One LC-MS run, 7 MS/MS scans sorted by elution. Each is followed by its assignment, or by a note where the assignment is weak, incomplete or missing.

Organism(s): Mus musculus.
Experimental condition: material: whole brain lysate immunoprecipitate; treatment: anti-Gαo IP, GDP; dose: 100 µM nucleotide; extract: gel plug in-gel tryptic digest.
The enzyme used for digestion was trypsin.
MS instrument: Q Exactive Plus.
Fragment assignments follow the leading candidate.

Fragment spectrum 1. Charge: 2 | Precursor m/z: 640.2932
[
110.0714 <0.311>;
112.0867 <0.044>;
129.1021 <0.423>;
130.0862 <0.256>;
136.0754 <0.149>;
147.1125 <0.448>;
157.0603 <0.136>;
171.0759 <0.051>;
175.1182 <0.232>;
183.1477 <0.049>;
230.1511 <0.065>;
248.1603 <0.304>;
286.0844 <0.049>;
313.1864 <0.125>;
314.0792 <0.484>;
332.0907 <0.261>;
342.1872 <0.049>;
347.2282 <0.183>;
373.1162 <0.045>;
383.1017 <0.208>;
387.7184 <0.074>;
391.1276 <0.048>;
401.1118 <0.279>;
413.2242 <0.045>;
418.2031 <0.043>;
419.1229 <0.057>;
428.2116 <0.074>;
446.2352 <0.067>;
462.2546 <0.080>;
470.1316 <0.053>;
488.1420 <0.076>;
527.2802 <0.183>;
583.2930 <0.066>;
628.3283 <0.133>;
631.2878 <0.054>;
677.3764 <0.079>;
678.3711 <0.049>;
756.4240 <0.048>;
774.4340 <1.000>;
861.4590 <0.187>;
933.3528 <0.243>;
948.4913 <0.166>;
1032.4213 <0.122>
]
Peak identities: 129.1021 -> y1-H2O; 130.0862 -> y1-NH3; 147.1125 -> y1; 230.1511 -> y2-H2O; 248.1603 -> y2; 313.1864 -> PSK internal; 314.0792 -> b3-H2O; 332.0907 -> b3; 347.2282 -> y3; 387.7184 -> y7++; 391.1276 -> a4; 401.1118 -> b4-H2O; 419.1229 -> b4; 428.2116 -> PSKD internal; 462.2546 -> y4; 488.1420 -> b5-H2O; 527.2802 -> PSKDV internal; 628.3283 -> PSKDVT internal; 631.2878 -> prec-H2O++; 677.3764 -> y6; 756.4240 -> y7-H2O; 774.4340 -> y7; 861.4590 -> y8; 933.3528 -> b9; 948.4913 -> y9; 1032.4213 -> b10
Peptide: C[Pyro-carbamidomethyl]STSSPSKDVTK
Estimated probability: 70%
Other candidates: something else (confidence 30%)
Precursor neutral mass: 1278.572 Da

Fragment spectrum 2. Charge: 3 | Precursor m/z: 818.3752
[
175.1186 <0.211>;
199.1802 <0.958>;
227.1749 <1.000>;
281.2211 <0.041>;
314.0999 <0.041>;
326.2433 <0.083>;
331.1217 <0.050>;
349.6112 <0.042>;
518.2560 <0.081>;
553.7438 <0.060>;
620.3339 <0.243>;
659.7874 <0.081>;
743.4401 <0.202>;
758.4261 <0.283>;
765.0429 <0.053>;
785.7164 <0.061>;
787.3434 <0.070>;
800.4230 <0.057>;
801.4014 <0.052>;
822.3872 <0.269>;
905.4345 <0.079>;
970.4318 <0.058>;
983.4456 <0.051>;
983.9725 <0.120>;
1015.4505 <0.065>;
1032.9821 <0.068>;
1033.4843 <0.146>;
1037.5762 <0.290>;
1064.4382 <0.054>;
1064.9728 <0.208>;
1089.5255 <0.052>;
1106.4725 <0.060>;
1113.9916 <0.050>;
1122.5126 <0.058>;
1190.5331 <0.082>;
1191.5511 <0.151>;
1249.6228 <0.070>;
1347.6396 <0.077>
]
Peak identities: 175.1186 -> y1; 199.1802 -> a2; 227.1749 -> b2; 326.2433 -> b3; 553.7438 -> y10++; 620.3339 -> y6; 659.7874 -> y12++; 743.4401 -> b7; 785.7164 -> prec-H3PO4+++; 822.3872 -> y8; 905.4345 -> y9-CH4SO; 1015.4505 -> y19-H3PO4++; 1037.5762 -> b10-H3PO4; 1064.4382 -> y19++; 1347.6396 -> b12
Peptide: ILVSSSRPQS[Phospho]PDHM[Oxidation]SDASISSR
Estimated probability: 80%
Other candidates: something else (confidence 20%)
Precursor neutral mass: 2452.104 Da

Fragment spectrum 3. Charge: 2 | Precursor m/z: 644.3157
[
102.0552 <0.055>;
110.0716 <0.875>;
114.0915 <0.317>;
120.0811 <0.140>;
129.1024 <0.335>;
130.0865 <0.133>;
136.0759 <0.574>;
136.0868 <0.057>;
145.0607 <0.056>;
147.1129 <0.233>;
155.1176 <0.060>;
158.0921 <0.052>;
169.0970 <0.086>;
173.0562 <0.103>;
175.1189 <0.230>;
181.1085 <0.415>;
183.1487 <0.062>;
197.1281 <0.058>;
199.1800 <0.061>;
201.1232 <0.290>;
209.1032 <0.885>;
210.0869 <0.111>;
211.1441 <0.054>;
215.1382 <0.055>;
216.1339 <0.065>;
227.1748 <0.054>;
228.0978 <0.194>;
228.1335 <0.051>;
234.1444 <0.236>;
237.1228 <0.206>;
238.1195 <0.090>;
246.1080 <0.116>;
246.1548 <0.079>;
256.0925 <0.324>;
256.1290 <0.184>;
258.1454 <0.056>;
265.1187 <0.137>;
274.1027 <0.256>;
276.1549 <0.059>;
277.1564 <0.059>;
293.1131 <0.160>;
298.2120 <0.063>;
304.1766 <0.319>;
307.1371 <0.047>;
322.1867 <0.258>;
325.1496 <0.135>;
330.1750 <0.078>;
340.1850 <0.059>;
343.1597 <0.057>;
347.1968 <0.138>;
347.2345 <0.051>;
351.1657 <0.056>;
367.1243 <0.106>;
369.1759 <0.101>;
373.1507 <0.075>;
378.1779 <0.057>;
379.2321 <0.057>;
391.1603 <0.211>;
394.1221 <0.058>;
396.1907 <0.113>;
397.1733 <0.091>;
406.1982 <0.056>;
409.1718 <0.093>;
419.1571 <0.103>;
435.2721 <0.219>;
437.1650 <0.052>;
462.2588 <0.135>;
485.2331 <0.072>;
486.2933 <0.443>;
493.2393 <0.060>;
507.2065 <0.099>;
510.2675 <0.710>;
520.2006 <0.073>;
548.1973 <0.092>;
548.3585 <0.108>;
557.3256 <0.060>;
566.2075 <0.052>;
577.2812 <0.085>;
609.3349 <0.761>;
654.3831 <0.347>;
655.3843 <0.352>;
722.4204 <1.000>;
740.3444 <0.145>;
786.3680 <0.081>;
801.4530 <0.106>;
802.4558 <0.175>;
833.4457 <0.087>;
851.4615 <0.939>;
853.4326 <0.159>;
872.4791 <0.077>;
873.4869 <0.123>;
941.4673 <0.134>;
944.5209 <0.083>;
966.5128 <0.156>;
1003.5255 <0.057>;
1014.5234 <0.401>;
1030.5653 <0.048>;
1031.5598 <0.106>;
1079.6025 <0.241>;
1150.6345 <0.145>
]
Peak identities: 102.0552 -> immonium E; 136.0759 -> immonium Y; 145.0607 -> a2; 158.0921 -> y1-NH3; 173.0562 -> b2; 175.1189 -> y1; 246.1080 -> a3; 246.1548 -> y2; 256.0925 -> b3-H2O; 274.1027 -> b3; 330.1750 -> y3-NH3; 406.1982 -> YEL internal; 409.1718 -> a4; 419.1571 -> b4-H2O; 437.1650 -> b4; 493.2393 -> y4-NH3; 510.2675 -> y4; 548.1973 -> b5-H2O; 566.2075 -> b5; 609.3349 -> y5; 722.4204 -> y6; 833.4457 -> y7-H2O; 851.4615 -> y7; 1014.5234 -> y8
Peptide: N[Deamidated]GTYELVYTAR
Estimated probability: 99%
Monoisotopic mass: 1286.6143 Da; Precursor mass error: +2.0 ppm; Species: Mus musculus; Precursor neutral mass: 1286.617 Da

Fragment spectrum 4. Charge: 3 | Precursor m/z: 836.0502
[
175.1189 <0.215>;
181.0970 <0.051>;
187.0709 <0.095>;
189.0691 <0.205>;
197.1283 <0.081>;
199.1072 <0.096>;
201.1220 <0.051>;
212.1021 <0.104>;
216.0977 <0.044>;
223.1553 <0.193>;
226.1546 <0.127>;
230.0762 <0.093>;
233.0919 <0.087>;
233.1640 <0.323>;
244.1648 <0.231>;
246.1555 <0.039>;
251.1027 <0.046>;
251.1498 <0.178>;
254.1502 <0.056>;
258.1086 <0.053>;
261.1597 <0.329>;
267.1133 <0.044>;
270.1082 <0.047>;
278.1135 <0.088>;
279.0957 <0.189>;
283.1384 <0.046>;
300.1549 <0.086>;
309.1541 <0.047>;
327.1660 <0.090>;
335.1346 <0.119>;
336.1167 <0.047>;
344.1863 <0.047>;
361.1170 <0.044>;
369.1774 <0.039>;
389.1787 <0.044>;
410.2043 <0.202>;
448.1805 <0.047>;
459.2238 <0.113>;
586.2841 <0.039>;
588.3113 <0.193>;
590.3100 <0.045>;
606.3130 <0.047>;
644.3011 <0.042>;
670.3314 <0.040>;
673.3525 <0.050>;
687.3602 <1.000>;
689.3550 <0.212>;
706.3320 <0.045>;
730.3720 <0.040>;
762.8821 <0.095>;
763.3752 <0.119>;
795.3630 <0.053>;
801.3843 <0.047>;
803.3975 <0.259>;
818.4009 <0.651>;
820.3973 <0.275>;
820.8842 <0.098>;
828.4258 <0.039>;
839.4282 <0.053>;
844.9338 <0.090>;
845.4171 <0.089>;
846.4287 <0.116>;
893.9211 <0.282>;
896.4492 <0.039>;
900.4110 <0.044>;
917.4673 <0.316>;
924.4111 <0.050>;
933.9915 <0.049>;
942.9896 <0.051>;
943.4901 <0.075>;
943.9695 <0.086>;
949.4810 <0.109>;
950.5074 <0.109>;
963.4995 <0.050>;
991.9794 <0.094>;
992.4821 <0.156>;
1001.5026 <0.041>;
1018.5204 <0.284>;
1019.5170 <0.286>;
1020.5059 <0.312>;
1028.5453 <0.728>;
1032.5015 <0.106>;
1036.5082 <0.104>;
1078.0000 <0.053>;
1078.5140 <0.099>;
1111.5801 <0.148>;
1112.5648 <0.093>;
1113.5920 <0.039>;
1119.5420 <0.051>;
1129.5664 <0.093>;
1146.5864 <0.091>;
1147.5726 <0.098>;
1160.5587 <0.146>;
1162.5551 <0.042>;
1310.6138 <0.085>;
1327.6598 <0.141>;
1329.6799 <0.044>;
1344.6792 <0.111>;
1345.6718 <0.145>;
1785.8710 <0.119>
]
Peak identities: 175.1189 -> y1; 189.0691 -> b2; 216.0977 -> GGT internal; 254.1502 -> GPV internal; 270.1082 -> DGP internal; 327.1660 -> GTPA internal; 336.1167 -> YDG internal; 369.1774 -> DGPV internal; 459.2238 -> PVFD internal; 588.3113 -> y6; 673.3525 -> PVFDLT internal; 689.3550 -> y7; 706.3320 -> y14++; 762.8821 -> y15++; 803.3975 -> y9; 820.3973 -> y16++; 844.9338 -> y17-H3PO4++; 893.9211 -> y17++; 942.9896 -> y19-H3PO4++; 943.4901 -> y19-H3PO4++ isotope; 991.9794 -> y19++; 992.4821 -> y19++ isotope; 1020.5059 -> y20++; 1028.5453 -> y11; 1078.0000 -> y21++; 1111.5801 -> y12-H3PO4; 1310.6138 -> y13
Peptide: GMYDGPVFDLTTT[Phospho]PKGGTPAGSTR
Estimated probability: 90%
Monoisotopic mass: 2505.1247 Da; Precursor mass error: +1.6 ppm; Species: Mus musculus; Precursor neutral mass: 2505.129 Da

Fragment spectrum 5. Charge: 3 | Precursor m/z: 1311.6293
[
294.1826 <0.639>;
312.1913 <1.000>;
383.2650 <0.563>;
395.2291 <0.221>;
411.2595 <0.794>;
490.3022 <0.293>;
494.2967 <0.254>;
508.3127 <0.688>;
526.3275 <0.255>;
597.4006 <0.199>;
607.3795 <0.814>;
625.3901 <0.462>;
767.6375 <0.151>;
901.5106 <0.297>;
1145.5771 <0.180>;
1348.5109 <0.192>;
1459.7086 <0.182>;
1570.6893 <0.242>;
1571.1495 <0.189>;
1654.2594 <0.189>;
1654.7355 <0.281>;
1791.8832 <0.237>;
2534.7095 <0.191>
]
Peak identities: 294.1826 -> b3-H2O; 312.1913 -> b3; 395.2291 -> b4-H2O; 411.2595 -> PTLV internal; 508.3127 -> b5-H2O; 526.3275 -> b5; 597.4006 -> a6; 607.3795 -> b6-H2O; 625.3901 -> b6; 901.5106 -> y9; 1145.5771 -> y11; 1654.2594 -> y32++; 1791.8832 -> y17
Peptide: TLPTLVPAPPSAEDESAFSDDFPSSLDEDSKEGGAKPK picked at isotope +1
Estimated probability: 60%
Other candidates: something else (confidence 40%)
Precursor neutral mass: 3931.866 Da (M+1 peak)

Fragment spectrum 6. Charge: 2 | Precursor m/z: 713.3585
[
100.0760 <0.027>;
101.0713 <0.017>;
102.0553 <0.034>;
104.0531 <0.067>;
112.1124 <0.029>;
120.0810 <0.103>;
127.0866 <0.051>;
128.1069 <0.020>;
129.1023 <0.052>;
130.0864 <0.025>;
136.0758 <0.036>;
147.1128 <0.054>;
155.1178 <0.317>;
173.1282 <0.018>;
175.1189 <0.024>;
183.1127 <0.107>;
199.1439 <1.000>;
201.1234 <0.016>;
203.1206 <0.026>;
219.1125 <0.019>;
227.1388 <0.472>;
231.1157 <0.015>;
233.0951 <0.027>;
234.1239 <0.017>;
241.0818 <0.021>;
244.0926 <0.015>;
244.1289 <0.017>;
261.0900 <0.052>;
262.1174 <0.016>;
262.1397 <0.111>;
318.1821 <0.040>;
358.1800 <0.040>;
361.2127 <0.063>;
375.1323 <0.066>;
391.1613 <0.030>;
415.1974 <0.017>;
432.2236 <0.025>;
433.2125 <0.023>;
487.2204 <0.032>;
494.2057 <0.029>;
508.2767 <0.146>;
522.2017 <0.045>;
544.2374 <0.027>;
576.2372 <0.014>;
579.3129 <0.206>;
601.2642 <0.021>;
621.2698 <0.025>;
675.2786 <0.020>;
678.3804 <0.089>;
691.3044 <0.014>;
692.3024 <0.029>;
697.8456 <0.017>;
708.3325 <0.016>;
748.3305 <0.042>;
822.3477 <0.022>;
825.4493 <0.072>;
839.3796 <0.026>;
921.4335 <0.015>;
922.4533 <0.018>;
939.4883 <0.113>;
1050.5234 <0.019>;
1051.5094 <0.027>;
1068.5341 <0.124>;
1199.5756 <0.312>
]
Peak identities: 100.0760 -> a1; 102.0553 -> immonium E; 104.0531 -> immonium M; 120.0810 -> immonium F; 129.1023 -> y1-H2O; 130.0864 -> y1-NH3; 147.1128 -> y1; 199.1439 -> a2; 203.1206 -> VM-CO internal; 219.1125 -> AF internal; 227.1388 -> b2; 231.1157 -> VM internal; 233.0951 -> ME-CO internal; 234.1239 -> NF-CO internal; 244.0926 -> EN internal; 244.1289 -> y2-H2O; 261.0900 -> ME internal; 262.1174 -> NF internal; 262.1397 -> y2; 318.1821 -> FVA internal; 358.1800 -> b3; 375.1323 -> MEN internal; 391.1613 -> ENF internal; 432.2236 -> NFVA internal; 487.2204 -> b4; 508.2767 -> y4; 522.2017 -> MENF internal; 579.3129 -> y5; 601.2642 -> b5; 678.3804 -> y6; 748.3305 -> b6; 825.4493 -> y7; 939.4883 -> y8; 1050.5234 -> y9-H2O; 1051.5094 -> y9-NH3; 1068.5341 -> y9; 1199.5756 -> y10
Peptide: [Delta:H(2)C(2)]-TVMENFVAFVDK
Estimated probability: 80%
Other candidates: something else (confidence 20%)
Precursor neutral mass: 1424.702 Da

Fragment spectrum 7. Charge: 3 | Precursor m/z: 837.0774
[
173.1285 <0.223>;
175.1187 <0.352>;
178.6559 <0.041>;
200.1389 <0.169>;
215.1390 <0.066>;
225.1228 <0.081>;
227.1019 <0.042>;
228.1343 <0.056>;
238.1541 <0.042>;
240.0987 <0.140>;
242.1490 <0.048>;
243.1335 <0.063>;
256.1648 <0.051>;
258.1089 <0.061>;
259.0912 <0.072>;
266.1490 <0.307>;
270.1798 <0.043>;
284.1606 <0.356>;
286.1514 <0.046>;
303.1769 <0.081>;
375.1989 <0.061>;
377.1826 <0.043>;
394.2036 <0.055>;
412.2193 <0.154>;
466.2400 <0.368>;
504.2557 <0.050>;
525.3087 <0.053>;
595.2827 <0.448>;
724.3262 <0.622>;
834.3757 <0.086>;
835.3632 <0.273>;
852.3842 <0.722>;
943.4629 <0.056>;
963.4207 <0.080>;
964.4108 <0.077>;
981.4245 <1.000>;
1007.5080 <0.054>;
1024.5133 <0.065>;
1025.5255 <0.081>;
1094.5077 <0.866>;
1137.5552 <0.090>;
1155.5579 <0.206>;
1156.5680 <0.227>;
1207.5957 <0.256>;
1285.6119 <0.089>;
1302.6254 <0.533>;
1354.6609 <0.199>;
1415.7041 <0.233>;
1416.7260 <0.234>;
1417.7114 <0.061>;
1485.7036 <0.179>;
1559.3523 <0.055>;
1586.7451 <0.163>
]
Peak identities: 175.1187 -> y1; 215.1390 -> LE-CO internal; 225.1228 -> LE-H2O internal; 240.0987 -> EQ-H2O internal; 242.1490 -> QL internal; 243.1335 -> LE internal; 256.1648 -> a2; 258.1089 -> EQ internal; 259.0912 -> EE internal; 266.1490 -> b2-H2O; 284.1606 -> b2; 286.1514 -> y2-NH3; 303.1769 -> y2; 375.1989 -> LFN internal; 394.2036 -> b3-H2O; 412.2193 -> b3; 466.2400 -> y3; 504.2557 -> b8-NH3++; 595.2827 -> y4; 724.3262 -> y5; 834.3757 -> y6-H2O; 835.3632 -> y6-NH3; 852.3842 -> y6; 963.4207 -> y7-H2O; 981.4245 -> y7; 1024.5133 -> b8; 1025.5255 -> b8 isotope; 1094.5077 -> y8; 1137.5552 -> b9-H2O; 1155.5579 -> b9; 1156.5680 -> b9 isotope; 1207.5957 -> y9; 1285.6119 -> b10-NH3; 1302.6254 -> b10; 1354.6609 -> y10; 1415.7041 -> b11; 1485.7036 -> y11; 1586.7451 -> y12
Peptide: [Acetyl]-LQQLFNHTMFILEQEEYQR
Estimated probability: 75%
Other candidates: something else (confidence 25%)
Precursor neutral mass: 2508.210 Da